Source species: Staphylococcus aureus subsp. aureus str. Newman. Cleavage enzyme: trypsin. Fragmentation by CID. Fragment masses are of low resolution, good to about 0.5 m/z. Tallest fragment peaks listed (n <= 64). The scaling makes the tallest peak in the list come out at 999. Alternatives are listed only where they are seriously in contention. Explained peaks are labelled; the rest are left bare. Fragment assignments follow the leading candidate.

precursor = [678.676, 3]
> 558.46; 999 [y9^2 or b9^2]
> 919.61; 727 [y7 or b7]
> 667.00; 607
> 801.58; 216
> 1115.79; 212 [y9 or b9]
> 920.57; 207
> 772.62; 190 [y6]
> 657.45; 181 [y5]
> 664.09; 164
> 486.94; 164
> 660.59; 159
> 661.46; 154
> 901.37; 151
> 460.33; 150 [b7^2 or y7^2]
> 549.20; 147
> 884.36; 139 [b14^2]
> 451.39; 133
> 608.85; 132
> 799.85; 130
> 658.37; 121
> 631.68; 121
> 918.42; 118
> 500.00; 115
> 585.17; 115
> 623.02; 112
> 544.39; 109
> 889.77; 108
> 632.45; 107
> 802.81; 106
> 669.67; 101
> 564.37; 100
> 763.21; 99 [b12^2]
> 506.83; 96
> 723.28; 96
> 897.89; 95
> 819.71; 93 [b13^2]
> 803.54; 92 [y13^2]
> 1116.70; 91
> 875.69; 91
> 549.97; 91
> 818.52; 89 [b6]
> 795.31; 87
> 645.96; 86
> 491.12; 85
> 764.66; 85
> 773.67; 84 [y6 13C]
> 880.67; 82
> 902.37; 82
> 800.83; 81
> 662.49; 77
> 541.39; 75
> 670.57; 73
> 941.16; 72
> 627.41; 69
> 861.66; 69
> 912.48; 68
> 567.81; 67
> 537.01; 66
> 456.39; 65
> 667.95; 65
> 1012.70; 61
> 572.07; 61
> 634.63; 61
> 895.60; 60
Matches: {"QYHPYETPVFDFIEIK(+8.01)": 0.99}
Calculated monoisotopic mass: 2033.0026 Da | Matched intensity: 34% | Species: Staphylococcus aureus | Neutral mass: 2033.006 Da